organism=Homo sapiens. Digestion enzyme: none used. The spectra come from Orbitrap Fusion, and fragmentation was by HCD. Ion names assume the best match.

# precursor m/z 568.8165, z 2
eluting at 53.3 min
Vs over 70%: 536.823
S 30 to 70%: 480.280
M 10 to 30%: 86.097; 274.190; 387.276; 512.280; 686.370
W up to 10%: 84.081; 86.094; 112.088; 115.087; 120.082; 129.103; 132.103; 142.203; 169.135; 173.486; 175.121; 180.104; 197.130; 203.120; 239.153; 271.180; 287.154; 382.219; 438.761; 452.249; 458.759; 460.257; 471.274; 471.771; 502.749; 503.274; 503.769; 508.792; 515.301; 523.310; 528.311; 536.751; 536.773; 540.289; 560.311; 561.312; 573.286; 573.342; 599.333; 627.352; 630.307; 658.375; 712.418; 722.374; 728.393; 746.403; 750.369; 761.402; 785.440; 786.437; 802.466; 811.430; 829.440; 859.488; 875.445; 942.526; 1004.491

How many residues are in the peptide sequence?
Length: 9 residues.

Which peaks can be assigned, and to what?
86.097 → imm(L/I)
112.088 → imm(R-NH3)
120.082 → imm(F)
132.103 → y1
197.130 → b2-CH4SO
271.180 → y2-NH3
387.276 → y3
438.761 → y7^2+
480.280 → y8-CH4SO^2+
503.274 → b8^2+
503.769 → y8-NH3^2+
512.280 → y8^2+
536.823 → p-CH4SO^2+
560.311 → p-NH3^2+
573.342 → y5
686.370 → b6-CH4SO
712.418 → y6-NH3
722.374 → a6
750.369 → b6
785.440 → b7-CH4SO
859.488 → y7-NH3

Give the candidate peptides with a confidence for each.
1. IM[Oxidation]FRGEVRL (0.99)

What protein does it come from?
Ras GTPase-activating protein-binding protein 1 (G3BP1, Q13283), residues 400 to 408 (shared; other genes: 1).

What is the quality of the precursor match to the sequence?
The m/z should be 568.8159 in theory, so the error is +1.1 ppm.